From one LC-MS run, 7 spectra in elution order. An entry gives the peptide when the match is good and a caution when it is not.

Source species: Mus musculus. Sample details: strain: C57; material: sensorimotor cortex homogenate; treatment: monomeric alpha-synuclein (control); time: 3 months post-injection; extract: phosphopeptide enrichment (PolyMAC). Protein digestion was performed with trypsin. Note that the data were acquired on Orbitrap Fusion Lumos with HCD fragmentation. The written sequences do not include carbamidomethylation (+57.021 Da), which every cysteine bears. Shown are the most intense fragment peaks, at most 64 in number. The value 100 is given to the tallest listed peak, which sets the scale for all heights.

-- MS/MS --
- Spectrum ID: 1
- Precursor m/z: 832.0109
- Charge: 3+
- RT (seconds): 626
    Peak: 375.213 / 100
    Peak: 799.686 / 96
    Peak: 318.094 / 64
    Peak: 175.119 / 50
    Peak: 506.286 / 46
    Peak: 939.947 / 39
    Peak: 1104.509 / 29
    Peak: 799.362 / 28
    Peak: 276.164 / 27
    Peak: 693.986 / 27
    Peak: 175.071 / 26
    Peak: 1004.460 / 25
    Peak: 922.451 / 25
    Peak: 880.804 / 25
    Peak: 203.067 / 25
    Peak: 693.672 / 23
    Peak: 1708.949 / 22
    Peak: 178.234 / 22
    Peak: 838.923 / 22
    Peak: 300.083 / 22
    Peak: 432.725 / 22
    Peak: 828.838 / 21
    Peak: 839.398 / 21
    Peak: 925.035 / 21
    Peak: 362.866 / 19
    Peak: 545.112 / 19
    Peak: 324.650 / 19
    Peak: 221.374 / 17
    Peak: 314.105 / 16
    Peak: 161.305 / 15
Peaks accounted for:
ion	m/z
y(6)²⁺	375.21
b(3)	318.09
y(1)	175.12
y(4)	506.29
y(17)-H3PO4²⁺	939.95
a(2)	175.07
y(18)-H3PO4²⁺	1004.46
b(2)	203.07
b(3)-H2O	300.08
y(7)²⁺	432.73
Best match: DSDAESDAGKKES(ph)DDDSRPPHR
ID confidence: 0.75
Competing matches: DSDAES(ph)DAGKKESDDDSRPPHR (confidence 0.15)
These differ only in where the modification sits.
Source protein: Microtubule cross-linking factor 3 (Mtcl3, Q6NZL0) | Residues: 748-769

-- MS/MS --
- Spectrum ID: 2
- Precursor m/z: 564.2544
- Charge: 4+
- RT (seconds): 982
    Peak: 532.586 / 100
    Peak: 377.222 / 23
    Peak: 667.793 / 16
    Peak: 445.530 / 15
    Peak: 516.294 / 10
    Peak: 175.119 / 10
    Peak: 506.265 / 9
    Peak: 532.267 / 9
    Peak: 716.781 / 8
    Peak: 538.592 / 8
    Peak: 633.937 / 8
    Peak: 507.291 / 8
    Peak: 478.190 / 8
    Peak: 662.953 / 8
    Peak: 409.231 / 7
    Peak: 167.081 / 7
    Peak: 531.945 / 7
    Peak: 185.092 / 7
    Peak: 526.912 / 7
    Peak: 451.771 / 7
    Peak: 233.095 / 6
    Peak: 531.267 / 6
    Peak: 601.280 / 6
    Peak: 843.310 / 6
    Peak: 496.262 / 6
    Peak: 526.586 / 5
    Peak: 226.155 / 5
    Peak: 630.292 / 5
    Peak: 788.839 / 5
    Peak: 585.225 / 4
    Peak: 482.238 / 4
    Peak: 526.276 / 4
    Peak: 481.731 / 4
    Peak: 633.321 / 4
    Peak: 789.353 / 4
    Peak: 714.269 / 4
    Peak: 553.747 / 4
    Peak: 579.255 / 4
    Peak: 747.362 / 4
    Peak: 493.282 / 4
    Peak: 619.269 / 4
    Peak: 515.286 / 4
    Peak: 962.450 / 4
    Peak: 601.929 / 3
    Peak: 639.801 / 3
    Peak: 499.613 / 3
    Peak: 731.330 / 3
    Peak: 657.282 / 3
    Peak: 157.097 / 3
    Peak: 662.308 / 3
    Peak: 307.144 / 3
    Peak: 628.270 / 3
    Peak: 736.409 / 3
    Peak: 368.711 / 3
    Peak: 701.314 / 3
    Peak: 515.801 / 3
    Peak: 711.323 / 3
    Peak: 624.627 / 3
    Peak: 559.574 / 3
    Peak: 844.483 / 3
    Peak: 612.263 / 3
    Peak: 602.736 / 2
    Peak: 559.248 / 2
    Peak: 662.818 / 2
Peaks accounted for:
ion	m/z
y(1)	175.12
y(16)³⁺	633.94
y(17)³⁺	662.95
y(3)	409.23
y(9)²⁺	531.27
y(4)	496.26
y(11)-H3PO4²⁺	630.29
y(14)-H3PO4²⁺	788.84
y(8)²⁺	481.73
y(5)	633.32
y(6)	747.36
y(8)	962.45
y(13)-H3PO4²⁺	731.33
Best match: GPLSPKDSDS(ph)EVSQNHSPHR
ID confidence: 0.80
Competing matches: GPLSPKDS(ph)DSEVSQNHSPHR (confidence 0.20)
These differ only in where the modification sits.
Source protein: Tyrosine-protein phosphatase non-receptor type 3 (Ptpn3, A2ALK8) | Residues: 418-437

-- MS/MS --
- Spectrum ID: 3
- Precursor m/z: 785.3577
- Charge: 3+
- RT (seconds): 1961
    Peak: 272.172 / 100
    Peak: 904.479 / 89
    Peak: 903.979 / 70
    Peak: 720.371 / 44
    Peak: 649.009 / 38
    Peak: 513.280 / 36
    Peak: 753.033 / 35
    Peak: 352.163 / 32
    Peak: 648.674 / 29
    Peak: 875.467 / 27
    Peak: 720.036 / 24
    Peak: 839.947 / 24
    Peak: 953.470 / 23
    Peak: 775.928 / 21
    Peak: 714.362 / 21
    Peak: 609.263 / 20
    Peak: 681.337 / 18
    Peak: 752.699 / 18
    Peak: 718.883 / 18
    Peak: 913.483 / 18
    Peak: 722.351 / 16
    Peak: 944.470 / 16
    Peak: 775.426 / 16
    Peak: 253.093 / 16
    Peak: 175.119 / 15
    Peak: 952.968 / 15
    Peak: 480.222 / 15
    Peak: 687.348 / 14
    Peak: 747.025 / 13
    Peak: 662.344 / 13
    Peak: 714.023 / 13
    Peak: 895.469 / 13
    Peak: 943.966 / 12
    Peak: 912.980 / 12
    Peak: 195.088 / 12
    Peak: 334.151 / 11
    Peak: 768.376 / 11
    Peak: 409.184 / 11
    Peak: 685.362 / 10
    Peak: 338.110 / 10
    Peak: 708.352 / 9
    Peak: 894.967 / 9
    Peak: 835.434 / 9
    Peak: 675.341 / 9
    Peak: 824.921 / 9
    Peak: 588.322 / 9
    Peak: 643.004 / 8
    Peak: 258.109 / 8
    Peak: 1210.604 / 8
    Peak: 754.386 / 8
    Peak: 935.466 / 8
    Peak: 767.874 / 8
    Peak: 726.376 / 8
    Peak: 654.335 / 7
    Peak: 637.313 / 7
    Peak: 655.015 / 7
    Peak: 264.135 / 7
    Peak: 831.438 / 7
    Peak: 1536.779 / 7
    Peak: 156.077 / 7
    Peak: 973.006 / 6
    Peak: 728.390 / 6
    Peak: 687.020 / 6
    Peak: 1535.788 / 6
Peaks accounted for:
ion	m/z
y(2)	272.17
y(10)-H3PO4²⁺	513.28
precursor-H3PO4³⁺ iso1	753.03
b(3)	352.16
y(18)-H3PO4²⁺ iso1	953.47
b(6)	609.26
precursor-H3PO4³⁺	752.70
b(7)	722.35
y(1)	175.12
y(18)-H3PO4²⁺	952.97
b(5)	480.22
b(3)-H2O	334.15
y(14)-H3PO4²⁺ iso1	768.38
b(4)	409.18
y(7)-H3PO4	685.36
internal VAS(ph)	338.11
b(8)	835.43
internal GAE	258.11
y(14)-H3PO4²⁺	767.87
Best match: VDHGAEIITQS(ph)PSRSSVAS(ph)PR
ID confidence: 0.60
Competing matches: VDHGAEIITQS(ph)PSRSS(ph)VASPR (confidence 0.10); VDHGAEIITQS(ph)PSRS(ph)SVASPR (confidence 0.10); VDHGAEIIT(ph)QSPSRSSVAS(ph)PR (confidence 0.10)
These differ only in where the modification sits.
Source protein: Microtubule-associated protein 2 (Map2, P20357) | Residues: 1773-1793

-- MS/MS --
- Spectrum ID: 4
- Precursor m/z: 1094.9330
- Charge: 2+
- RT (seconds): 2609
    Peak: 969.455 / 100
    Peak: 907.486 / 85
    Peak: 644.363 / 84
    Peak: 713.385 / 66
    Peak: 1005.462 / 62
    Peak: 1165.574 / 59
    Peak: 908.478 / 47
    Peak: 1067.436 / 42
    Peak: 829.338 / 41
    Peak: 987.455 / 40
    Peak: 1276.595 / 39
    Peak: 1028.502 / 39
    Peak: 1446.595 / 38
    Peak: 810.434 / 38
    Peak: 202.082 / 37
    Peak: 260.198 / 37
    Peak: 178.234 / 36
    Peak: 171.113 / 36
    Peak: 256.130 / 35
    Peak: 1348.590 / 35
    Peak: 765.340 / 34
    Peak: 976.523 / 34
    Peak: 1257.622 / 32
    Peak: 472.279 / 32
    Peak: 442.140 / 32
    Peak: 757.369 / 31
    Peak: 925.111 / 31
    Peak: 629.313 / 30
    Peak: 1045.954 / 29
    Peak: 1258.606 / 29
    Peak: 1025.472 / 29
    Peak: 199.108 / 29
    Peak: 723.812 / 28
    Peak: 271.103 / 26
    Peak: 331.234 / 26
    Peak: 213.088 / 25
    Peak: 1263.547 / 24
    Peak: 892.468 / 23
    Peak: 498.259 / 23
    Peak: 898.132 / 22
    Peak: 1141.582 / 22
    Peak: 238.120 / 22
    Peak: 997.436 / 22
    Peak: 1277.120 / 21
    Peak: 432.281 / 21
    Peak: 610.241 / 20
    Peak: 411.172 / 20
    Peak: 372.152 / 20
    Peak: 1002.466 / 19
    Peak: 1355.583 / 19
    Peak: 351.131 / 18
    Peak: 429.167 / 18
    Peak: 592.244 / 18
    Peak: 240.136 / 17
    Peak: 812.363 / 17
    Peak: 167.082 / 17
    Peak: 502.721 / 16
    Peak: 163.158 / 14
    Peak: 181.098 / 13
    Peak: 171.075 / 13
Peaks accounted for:
ion	m/z
y(9)-H3PO4	907.49
y(6)	644.36
y(7)-H3PO4	713.39
y(9)	1005.46
y(9)-H2O	987.46
y(13)-H3PO4	1446.60
y(8)-H3PO4	810.43
b(2)	202.08
y(2)	260.20
internal TGP	256.13
b(3)-H2O	271.10
y(3)	331.23
internal PDTAL	498.26
internal TGP-H2O	238.12
y(4)	432.28
b(4)-H2O	372.15
b(5)-H2O	429.17
Best match: NSSTGPTPDCS(ph)PPS(ph)PDTALK
ID confidence: 0.85
Calculated mass: 2187.8433 Da | Precursor mass error: +3.7 ppm | Backbone bonds with an ion: 6 of 19 | Source protein: Ankyrin repeat and sterile alpha motif domain-containing protein 1B (Anks1b, Q8BIZ1) | Residues: 497-516

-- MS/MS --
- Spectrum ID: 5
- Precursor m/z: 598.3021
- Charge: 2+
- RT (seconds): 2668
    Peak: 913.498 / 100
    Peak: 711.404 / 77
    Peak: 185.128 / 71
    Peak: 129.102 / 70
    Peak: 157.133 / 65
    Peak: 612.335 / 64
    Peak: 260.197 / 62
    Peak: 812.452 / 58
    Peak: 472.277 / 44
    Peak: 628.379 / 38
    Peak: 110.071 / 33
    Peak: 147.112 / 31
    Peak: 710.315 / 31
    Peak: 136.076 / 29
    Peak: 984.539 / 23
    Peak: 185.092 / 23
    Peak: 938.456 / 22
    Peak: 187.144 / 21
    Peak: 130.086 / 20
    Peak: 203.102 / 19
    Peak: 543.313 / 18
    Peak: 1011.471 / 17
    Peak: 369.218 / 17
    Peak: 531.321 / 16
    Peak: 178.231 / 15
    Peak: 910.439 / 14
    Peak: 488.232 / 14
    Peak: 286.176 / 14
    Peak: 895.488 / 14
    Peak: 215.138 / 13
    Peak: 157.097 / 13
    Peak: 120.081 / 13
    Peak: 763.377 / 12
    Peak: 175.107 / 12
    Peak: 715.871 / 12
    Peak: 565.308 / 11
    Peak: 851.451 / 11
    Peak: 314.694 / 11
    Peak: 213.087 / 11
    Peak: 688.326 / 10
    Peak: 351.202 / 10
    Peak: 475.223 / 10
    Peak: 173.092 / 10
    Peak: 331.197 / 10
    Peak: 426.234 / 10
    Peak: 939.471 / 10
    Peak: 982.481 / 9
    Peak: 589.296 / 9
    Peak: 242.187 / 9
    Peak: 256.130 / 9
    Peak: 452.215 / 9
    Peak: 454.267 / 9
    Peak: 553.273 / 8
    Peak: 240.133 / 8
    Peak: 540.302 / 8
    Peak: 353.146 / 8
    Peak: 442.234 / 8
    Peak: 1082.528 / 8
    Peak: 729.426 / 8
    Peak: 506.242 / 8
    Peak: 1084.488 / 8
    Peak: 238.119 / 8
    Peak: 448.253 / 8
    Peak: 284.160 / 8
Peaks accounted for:
ion	m/z
y(9)-H3PO4	913.50
y(7)-H3PO4	711.40
b(2)	185.13
y(1)-H2O	129.10
a(2)	157.13
y(6)-H3PO4	612.34
y(2)	260.20
y(8)-H3PO4	812.45
y(4)	472.28
y(1)	147.11
y(6)	710.32
y(10)-H3PO4	984.54
internal PD-CO	185.09
y(1)-NH3	130.09
internal TT	203.10
y(5)	543.31
y(9)	1011.47
b(4)-H2O	369.22
b(3)	286.18
internal TT-CO	175.11
internal PD	213.09
internal AT	173.09
precursor-H2O²⁺	589.30
y(2)-H2O	242.19
y(4)-H2O	454.27
y(9)²⁺	506.24
Best match: LATTVS(ph)APDLK
ID confidence: 0.99
Calculated mass: 1194.5897 Da | Precursor mass error: -0.1 ppm | Backbone bonds with an ion: 7 of 10 | Source protein: Microtubule-associated protein 4 (Map4, P27546) | Residues: 896-906

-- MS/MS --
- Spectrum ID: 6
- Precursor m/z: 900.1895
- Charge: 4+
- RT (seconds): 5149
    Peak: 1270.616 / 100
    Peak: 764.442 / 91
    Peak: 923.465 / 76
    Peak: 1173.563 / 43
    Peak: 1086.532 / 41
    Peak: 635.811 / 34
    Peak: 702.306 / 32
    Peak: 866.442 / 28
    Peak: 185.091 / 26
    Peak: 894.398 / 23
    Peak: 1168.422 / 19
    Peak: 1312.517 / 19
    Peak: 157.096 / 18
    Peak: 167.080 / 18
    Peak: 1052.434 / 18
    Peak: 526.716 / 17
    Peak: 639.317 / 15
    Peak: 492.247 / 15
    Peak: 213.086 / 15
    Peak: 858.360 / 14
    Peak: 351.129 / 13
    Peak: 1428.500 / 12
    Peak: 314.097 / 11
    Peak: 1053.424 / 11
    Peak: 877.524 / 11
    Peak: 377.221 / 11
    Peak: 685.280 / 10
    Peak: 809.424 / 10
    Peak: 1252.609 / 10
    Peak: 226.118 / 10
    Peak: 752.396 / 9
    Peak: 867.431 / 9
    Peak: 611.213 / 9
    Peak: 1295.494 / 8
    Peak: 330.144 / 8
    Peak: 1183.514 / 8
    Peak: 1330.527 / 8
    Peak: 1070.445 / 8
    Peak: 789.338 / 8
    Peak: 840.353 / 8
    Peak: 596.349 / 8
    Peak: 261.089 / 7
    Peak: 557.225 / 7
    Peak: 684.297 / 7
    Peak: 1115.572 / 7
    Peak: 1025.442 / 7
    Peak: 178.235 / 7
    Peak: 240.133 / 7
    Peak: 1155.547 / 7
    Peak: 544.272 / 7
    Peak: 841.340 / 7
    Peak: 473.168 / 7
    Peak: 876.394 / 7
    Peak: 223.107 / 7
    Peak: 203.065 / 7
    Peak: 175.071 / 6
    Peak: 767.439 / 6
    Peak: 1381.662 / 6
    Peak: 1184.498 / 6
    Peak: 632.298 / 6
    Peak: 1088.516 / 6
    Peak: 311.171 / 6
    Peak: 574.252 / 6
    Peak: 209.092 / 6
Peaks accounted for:
ion	m/z
y(8)	764.44
b(21)²⁺	1173.56
y(9)	877.52
y(12)	1252.61
y(6)	596.35
b(2)	175.07
Best match: SSPQLDPLRKS(ph)PTMEQAVQTAS(ph)AHLPAPAPVGR
ID confidence: 0.15
Competing matches: SS(ph)PQLDPLRKS(ph)PTMEQAVQTASAHLPAPAPVGR (confidence 0.05); SSPQLDPLRKS(ph)PT(ph)MEQAVQTASAHLPAPAPVGR (confidence 0.05); S(ph)SPQLDPLRKS(ph)PTMEQAVQTASAHLPAPAPVGR (confidence 0.05)
These differ only in where the modification sits.

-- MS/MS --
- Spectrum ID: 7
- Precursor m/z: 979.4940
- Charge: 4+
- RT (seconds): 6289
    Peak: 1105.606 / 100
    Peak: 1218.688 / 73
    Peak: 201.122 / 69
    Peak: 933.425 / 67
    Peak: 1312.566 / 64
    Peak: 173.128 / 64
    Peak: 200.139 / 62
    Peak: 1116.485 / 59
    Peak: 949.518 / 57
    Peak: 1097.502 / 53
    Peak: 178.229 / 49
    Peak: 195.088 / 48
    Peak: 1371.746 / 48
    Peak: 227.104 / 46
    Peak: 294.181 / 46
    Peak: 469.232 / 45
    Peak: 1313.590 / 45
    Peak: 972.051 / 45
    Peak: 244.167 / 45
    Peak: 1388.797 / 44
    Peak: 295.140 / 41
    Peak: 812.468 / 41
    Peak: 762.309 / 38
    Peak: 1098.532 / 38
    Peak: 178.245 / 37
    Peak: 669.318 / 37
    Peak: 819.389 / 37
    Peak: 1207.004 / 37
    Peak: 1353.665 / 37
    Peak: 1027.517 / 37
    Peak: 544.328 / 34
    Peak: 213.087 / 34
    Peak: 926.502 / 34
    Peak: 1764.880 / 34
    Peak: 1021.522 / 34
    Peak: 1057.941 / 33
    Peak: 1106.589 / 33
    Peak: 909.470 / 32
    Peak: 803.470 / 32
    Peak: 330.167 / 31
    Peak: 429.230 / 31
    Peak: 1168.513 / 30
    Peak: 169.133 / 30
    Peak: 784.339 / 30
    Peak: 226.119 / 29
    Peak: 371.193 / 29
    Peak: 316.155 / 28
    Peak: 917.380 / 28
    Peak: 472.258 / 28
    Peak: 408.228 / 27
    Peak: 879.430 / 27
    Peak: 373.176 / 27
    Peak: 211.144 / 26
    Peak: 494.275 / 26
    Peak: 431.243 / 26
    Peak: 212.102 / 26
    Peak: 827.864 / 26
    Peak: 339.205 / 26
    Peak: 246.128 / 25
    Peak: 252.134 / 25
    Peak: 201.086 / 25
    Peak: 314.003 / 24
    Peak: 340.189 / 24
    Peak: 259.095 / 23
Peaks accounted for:
ion	m/z
y(10)	1105.61
y(11)	1218.69
b(2)	201.12
a(2)	173.13
y(8)	949.52
y(2)	244.17
y(13)	1388.80
y(7)	812.47
internal TLD	330.17
b(4)	429.23
internal DLAA	371.19
b(8)-H2O	879.43
Best match: VTLDPELEEALASASDTELY(ph)DLAAVLGVHNLLNNPK
ID confidence: 0.60
Competing matches: VTLDPELEEALAS(ph)ASDTELYDLAAVLGVHNLLNNPK (confidence 0.15); VTLDPELEEALASAS(ph)DTELYDLAAVLGVHNLLNNPK (confidence 0.10); VTLDPELEEALASASDT(ph)ELYDLAAVLGVHNLLNNPK (confidence 0.05)
These differ only in where the modification sits.
Source protein: Tropomodulin-2 (Tmod2, Q9JKK7) | Residues: 113-148